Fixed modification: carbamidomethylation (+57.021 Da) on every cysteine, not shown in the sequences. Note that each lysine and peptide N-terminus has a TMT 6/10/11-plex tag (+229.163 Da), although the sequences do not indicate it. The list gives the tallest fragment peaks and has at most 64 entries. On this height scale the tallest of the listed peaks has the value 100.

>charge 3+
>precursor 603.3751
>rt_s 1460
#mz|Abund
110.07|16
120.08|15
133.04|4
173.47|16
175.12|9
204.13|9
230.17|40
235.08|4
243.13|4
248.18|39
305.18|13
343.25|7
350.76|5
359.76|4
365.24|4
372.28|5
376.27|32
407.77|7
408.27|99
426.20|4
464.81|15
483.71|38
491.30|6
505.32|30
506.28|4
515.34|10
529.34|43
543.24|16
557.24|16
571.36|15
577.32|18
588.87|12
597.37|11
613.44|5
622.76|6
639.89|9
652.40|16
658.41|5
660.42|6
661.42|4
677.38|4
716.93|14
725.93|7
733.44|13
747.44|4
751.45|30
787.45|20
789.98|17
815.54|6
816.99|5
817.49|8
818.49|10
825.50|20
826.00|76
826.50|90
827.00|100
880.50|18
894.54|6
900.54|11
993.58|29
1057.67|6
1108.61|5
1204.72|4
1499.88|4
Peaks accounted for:
imm(F)	120.08
whole tag	230.17
b1	343.25
b2++	350.76
y1	376.27
b3++	408.27
b4++	464.81
y2	505.32
b5++	529.34
prec-H2O+++	597.37
b7++	652.40
b8++	716.93
y8++	733.44
y4	751.45
b3	815.54
y5	880.50
y6	993.58
b5	1057.67
y7	1108.61
b6	1204.72
Ranked matches: {"LKDIEFVEK": "99%"}
Molecular formula: C76[13C]12H145N14[15N]3O22
Matched intensity: 39%
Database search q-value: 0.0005
Protein match: Obg-like ATPase 1 (CTHT_0053310, G0SDX2)
Location: 291-299
Taxon: Chaetomium thermophilum
Neutral mass: 1807.103 Da
Residues the ladder does not order: none

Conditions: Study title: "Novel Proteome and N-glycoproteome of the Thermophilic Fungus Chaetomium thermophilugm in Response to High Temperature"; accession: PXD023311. The sample comes from Thermochaetoides thermophila. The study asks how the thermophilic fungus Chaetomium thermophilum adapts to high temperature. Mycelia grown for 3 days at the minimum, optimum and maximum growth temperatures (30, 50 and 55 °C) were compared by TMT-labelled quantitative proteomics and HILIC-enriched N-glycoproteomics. Recorded for this sample: strain: CGMCC 3.17990; material: mycelium; medium: CCM medium; time: 3 days growth; temperature: 30, 50 and 55 °C mixed in one TMT set; fraction: 5. For digestion, trypsin was used. Data were collected with HCD fragmentation on Q Exactive Plus.